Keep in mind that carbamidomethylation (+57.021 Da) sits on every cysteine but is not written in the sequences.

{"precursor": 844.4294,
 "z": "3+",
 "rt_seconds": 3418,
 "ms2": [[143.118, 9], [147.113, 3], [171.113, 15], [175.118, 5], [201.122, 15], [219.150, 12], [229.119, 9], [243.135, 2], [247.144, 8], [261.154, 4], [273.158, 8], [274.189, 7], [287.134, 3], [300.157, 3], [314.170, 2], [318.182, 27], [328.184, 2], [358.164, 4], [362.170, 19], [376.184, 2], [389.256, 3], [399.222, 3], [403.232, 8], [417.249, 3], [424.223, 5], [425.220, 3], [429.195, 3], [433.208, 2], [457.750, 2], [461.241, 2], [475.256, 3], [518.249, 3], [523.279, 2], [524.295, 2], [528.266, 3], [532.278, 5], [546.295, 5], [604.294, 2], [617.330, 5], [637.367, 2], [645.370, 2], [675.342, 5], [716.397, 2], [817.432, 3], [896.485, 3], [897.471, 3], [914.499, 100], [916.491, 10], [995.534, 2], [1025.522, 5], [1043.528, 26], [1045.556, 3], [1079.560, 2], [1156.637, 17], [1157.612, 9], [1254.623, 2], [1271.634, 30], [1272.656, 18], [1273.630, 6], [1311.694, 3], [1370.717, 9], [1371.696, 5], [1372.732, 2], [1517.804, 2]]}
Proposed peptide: unknown
Measured neutral mass: 2530.266 Da

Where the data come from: The specimen is from Homo sapiens. Recorded for this sample: material: seminal plasma; clinical group: healthy normozoospermic fertile. Proteins were digested with trypsin. The instrument used was Q Exactive HF.